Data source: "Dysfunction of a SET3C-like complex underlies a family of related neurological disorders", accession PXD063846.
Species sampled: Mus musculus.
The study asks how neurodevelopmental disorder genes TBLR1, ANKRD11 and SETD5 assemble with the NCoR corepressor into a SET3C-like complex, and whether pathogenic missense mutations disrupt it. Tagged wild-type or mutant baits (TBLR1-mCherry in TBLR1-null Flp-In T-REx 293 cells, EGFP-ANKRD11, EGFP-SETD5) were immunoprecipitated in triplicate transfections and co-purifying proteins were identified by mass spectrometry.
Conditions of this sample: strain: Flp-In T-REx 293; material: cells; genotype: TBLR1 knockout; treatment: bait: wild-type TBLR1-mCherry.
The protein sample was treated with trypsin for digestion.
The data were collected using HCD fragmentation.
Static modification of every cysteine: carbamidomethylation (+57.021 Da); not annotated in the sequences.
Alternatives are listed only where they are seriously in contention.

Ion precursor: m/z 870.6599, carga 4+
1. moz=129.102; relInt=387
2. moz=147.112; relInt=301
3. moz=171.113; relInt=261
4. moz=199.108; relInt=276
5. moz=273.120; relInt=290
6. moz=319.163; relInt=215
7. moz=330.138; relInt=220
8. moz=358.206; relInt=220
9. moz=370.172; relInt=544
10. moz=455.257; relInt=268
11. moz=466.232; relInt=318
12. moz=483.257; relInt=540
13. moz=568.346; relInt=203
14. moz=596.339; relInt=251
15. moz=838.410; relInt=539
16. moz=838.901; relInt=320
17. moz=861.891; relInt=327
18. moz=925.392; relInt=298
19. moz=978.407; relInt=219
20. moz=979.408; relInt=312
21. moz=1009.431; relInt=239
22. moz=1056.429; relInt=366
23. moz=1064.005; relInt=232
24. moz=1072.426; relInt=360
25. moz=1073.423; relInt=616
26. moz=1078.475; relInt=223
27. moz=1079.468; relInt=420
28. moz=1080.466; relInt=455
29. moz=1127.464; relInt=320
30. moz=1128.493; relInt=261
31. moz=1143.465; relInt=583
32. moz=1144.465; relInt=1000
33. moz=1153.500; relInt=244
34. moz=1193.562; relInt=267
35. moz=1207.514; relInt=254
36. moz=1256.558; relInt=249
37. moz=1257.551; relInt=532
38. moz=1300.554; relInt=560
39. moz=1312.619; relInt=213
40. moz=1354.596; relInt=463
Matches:
1) TFQGHTNEVNAIKWDPTGNLLASCSDDM[Oxidation]TLK: 60%
Assignments: 1143.465 -> y10, 1080.466 -> y10-CH4SO isotope, 1079.468 -> y10-CH4SO, 129.102 -> y1-H2O, 1072.426 -> y9, 147.112 -> y1, 1128.493 -> b10, 1256.558 -> y11, 1312.619 -> b12